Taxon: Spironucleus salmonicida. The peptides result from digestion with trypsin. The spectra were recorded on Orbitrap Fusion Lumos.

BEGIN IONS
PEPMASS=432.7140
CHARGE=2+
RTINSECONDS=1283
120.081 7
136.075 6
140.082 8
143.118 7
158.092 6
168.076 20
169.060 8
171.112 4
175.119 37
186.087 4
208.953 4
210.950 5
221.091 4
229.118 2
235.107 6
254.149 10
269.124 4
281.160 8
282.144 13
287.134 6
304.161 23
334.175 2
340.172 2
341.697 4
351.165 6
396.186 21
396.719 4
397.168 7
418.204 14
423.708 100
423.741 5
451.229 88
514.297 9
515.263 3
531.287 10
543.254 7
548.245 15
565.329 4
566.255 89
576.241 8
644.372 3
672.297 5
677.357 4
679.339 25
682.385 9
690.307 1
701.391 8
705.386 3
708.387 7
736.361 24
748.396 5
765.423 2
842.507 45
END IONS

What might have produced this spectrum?
QGLDFER (very high, 99%)

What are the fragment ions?
423.708 = p-H2O²⁺, 566.255 = y4, 451.229 = y3, 175.119 = y1, 679.339 = y5, 736.361 = y6, 304.161 = y2, 396.186 = b4-H2O, 168.076 = b2-H2O, 548.245 = y4-H2O, 282.144 = b3-NH3, 281.160 = b3-H2O, 169.060 = b2-NH3, 543.254 = b5-H2O, 397.168 = b4-NH3, 120.081 = imm. F, 143.118 = int. GL-CO, 158.092 = a2, 287.134 = y2-NH3, 672.297 = b6-H2O, 186.087 = b2, 171.112 = int. GL, 229.118 = int. LD, 340.172 = y5²⁺, 690.307 = b6
Another precursor seems to contribute: YGLIAGDR (2+), giving 221.091 = b2, 334.175 = b3, 418.204 = y4, 531.287 = y5, 644.372 = y6, 701.391 = y7